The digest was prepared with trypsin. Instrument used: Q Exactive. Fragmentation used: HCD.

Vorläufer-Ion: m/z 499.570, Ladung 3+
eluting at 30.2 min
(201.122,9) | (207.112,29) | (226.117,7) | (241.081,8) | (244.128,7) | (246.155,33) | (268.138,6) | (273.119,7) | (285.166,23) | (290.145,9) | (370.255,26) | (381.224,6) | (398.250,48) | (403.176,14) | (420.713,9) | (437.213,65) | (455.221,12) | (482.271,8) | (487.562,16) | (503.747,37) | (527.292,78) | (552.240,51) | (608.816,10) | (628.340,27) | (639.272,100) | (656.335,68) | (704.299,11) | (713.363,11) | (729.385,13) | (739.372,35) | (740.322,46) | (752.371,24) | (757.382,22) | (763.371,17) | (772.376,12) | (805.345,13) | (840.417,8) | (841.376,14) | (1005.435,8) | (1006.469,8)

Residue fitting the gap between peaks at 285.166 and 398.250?
The residue mass of leucine or isoleucine (L/I) is 113.084, which matches the gap of 113.084.

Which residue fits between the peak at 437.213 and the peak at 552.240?
The distance between the peaks is 115.027, which fits the residue mass of aspartate (D), 115.027.

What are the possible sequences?
RQIEETTSDFDR (0.99)

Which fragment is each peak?
- b2-NH3, 268.138
- y2-NH3, 273.119
- b2, 285.166
- y2, 290.145
- a3, 370.255
- b3-NH3, 381.224
- b3, 398.250
- b7-H2O 2+, 420.713
- y3, 437.213
- b4, 527.292
- y4, 552.240
- a5, 628.340
- y5, 639.272
- b5, 656.335
- a6, 729.385
- b6-H2O, 739.372
- y6, 740.322
- b6, 757.382
- b7-H2O, 840.417

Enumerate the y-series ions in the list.
y2, y3, y4, y5 and y6.